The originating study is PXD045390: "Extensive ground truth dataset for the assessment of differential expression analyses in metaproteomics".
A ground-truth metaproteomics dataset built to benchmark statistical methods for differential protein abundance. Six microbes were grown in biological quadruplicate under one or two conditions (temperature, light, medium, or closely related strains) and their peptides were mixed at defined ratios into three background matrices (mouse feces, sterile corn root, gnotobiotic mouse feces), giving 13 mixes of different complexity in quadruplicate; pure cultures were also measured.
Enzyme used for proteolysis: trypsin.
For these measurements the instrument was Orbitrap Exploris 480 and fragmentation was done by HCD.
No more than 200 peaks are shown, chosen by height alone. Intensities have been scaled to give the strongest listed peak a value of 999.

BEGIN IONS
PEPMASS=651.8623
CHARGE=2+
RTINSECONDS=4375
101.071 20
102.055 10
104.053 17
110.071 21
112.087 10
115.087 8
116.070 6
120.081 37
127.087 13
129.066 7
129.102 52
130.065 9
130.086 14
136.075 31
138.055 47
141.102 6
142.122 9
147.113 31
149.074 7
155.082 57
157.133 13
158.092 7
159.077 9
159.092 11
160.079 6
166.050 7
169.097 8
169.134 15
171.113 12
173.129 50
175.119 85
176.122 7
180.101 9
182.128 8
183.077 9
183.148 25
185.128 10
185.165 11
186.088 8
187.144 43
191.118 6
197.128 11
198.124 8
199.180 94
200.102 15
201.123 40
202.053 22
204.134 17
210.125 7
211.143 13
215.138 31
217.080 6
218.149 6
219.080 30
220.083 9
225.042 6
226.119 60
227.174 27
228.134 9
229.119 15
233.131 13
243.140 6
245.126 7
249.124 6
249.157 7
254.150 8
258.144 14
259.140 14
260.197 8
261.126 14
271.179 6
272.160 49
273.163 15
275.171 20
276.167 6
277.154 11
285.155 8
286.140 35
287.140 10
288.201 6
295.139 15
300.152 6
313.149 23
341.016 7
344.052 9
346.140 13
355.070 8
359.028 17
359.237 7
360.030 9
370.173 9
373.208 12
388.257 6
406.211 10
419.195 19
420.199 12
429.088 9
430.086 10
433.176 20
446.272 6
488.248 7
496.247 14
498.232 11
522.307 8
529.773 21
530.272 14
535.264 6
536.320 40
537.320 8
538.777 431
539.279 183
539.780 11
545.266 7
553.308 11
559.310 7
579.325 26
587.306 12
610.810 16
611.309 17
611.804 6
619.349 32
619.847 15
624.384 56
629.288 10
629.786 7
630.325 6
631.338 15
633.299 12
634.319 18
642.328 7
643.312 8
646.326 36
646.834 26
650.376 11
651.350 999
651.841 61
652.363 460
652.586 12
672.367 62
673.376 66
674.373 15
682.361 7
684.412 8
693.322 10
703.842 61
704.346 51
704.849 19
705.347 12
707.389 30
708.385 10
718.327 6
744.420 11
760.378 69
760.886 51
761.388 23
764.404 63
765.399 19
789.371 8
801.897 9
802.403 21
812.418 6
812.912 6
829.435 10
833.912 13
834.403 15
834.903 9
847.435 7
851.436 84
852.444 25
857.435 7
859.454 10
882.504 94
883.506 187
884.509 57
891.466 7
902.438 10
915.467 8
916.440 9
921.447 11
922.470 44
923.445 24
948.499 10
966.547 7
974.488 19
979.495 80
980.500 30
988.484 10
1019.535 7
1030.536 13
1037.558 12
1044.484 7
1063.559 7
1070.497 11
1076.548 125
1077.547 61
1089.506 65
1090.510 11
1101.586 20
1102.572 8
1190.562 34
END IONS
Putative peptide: LIPGASGGAGYALR [99%]
Theoretical neutral mass: 1301.7092 Da | Bonds covered: 11 of 13 | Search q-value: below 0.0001
Fragment annotation: 538.777 y12++, 539.279 y12++ 13C, 1076.548 y12, 199.180 a2, 175.119 y1, 851.436 y9, 979.495 y11, 764.404 y8, 1077.547 y12 13C, 226.119 internal PGA, 922.470 y10, 136.075 Y immonium, 980.500 y11 13C, 707.389 y7, 227.174 b2, 579.325 y5, 852.444 y9 13C, 313.149 internal PGAS, 529.773 y12-H2O++, 834.403 y9-NH3, 530.272 y12-H2O++ 13C, 539.780 y12++ 13C2, 112.087 R-NH3 immonium, 370.173 internal PGASG, 522.307 y4, 186.088 internal GGA, 158.092 y1-NH3, 359.237 y3, 176.122 y1 13C, 288.201 y2, 271.179 y2-NH3
Likely co-fragmented peptide: TVAM(ox)PIPALSER, 2+, precursor 650.85. Ions: 201.123 b2, 272.160 b3, 419.195 b4, 672.367 y6, 882.504 y8